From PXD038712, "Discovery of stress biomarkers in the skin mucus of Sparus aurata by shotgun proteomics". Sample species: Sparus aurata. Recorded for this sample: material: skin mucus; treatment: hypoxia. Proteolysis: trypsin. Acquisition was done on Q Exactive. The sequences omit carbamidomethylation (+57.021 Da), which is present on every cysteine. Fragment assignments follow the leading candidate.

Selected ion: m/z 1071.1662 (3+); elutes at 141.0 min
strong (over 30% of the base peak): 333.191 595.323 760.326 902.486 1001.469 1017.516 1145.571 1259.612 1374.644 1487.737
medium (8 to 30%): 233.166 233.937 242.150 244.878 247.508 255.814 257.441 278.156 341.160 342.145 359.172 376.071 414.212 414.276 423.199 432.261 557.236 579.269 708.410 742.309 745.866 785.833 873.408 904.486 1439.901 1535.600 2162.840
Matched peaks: y2 (333.191), y3 (432.261), y4 (595.323), y5 (708.410), y7 (902.486), y8 (1017.516), y10 (1145.571), y11 (1259.612), y12 (1374.644), y13 (1487.737), b3 (359.172), b7 (760.326), b8 (873.408), b9 (1001.469), b3-H2O (341.160), b3-NH3 (342.145), b5-NH3 (557.236), b7-H2O (742.309), internal-LQ (242.150), internal-HIY (414.212), internal-N[Deamidated]GHI (423.199)
Top candidate: NPFSQDALQSSECFILDNGAN[Deamidated]GHIYVWK (98%)
Modified residues: deamidation on N21 | Chemical formula: C143H207N37O46S | Calculated mass: 3210.4717 Da | Precursor error: +1.6 ppm | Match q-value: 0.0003 | Taxon: Sparus aurata | Measured neutral mass: 3210.477 Da